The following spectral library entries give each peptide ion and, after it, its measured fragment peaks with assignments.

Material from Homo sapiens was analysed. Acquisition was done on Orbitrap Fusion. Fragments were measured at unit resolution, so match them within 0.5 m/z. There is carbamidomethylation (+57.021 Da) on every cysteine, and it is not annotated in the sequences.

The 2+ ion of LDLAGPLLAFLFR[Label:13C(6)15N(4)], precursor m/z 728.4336
#1 136.1: 3
#2 155.1: 5
#3 157.1: 6
#4 183.1: 9
#5 185.1: 15 "y1"
#6 201.1: 13 "a2"
#7 211.2: 6 "b2-H2O"
#8 226.1: 3
#9 229.2: 32 "b2"
#10 230.1: 4
#11 242.1: 5
#12 255.1: 3
#13 268.2: 5
#14 271.1: 3
#15 279.2: 3
#16 286.1: 5
#17 296.2: 4
#18 297.1: 3
#19 300.1: 9
#20 311.2: 4
#21 314.1: 6
#22 324.2: 5 "b3-H2O"
#23 332.2: 6 "y2"
#24 339.2: 5
#25 341.3: 3
#26 342.2: 18 "b3"
#27 343.2: 4
#28 357.1: 10
#29 367.2: 4
#30 368.2: 3
#31 385.2: 3 "a4"
#32 424.3: 5
#33 425.3: 4
#34 442.2: 4 "a5"
#35 445.3: 7 "y3"
#36 452.3: 4 "b5-H2O"
#37 493.7: 4
#38 592.3: 13 "y4"
#39 593.4: 4 "y4 iso1"
#40 662.4: 3 "b7-H2O"
#41 663.4: 29 "y5"
#42 664.4: 7 "y5 iso1"
#43 776.5: 23 "y6"
#44 777.4: 8 "y6 iso1"
#45 889.5: 8 "y7"
#46 890.6: 4 "y7 iso1"
#47 902.4: 3
#48 968.6: 3 "y8-H2O"
#49 985.6: 3
#50 986.6: 61 "y8"
#51 987.6: 27 "y8 iso1"
#52 988.5: 3
#53 1025.6: 4 "y9-H2O"
#54 1042.6: 7
#55 1043.6: 100 "y9"
#56 1044.6: 47 "y9 iso1"
#57 1045.6: 3
#58 1113.6: 3
#59 1114.6: 47 "y10"
#60 1115.6: 28 "y10 iso1"
#61 1227.7: 7 "y11"
#62 1228.7: 5 "y11 iso1"
#63 1342.7: 5 "y12"
#64 1343.7: 4 "y12 iso1"
Probability: 99%

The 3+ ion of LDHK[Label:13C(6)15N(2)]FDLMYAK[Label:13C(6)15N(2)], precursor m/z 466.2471
#1 136.1: 53 "imm. Y"
#2 137.1: 100 "y1-H2O"
#3 143.1: 7
#4 155.1: 43 "y1"
#5 156.1: 9
#6 169.0: 7
#7 183.1: 13
#8 201.1: 14 "a2"
#9 207.1: 10
#10 208.1: 11 "y2-H2O"
#11 217.1: 7
#12 225.1: 13
#13 226.1: 41 "y2"
#14 229.1: 10 "b2"
#15 235.1: 11
#16 236.1: 12
#17 245.2: 6
#18 253.1: 34
#19 254.1: 8
#20 256.1: 8
#21 267.1: 12
#22 274.1: 9
#23 287.5: 7
#24 295.1: 7
#25 311.2: 9
#26 348.1: 7 "b3-H2O"
#27 360.2: 6
#28 366.1: 15 "b3"
#29 367.2: 5 "b3 iso1"
#30 368.7: 7
#31 371.2: 9 "y3-H2O"
#32 373.6: 6
#33 376.2: 9
#34 382.8: 7 "b6^2"
#35 389.2: 33 "y3"
#36 390.2: 7 "y3 iso1"
#37 399.3: 5
#38 401.7: 10
#39 416.5: 5
#40 425.3: 6
#41 448.3: 9 "y7^2"
#42 458.0: 9
#43 484.2: 6 "b4-H2O"
#44 502.2: 5
#45 507.1: 6
#46 518.2: 6
#47 520.2: 18 "y4"
#48 521.2: 5 "y4 iso1"
#49 536.3: 17
#50 545.3: 9
#51 584.6: 6
#52 590.9: 6
#53 633.3: 16 "y5"
#54 634.3: 5 "y5 iso1"
#55 649.3: 10 "b5"
#56 651.2: 10
#57 746.3: 7 "b6-H2O"
#58 748.3: 6 "y6"
#59 764.3: 11 "b6"
#60 877.4: 10 "b7"
#61 895.4: 17 "y7"
#62 896.3: 8 "y7 iso1"
#63 1031.4: 9 "y8"
#64 1032.5: 6 "y8 iso1"
Probability: 99%